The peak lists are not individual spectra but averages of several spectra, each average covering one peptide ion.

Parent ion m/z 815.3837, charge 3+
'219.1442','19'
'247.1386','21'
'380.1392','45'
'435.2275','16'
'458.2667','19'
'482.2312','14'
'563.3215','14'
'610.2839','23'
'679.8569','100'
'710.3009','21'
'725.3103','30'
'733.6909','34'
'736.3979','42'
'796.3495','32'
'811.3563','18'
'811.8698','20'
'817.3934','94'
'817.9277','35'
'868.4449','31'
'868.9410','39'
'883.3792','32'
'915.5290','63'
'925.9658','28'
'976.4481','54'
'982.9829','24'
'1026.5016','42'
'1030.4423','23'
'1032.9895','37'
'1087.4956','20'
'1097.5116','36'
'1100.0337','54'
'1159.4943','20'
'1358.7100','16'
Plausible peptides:
- SYELSEIAGHVVEFSADQYGSR, probability 99%
Modified residues: none
Monoisotopic mass: 2443.1292 Da
Bond coverage: 12 of 21
Matched peaks: 380.14 b3, 482.23 y4, 610.28 y5, 725.31 y6, 796.35 y7, 811.87 y15^2, 883.38 y8, 976.45 y18^2, 1030.44 y9, 1032.99 y19^2, 1087.50 b10, 1097.51 y20^2, 1159.49 y10

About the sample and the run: The sample was obtained from Zea mays. Fragmentation by CID.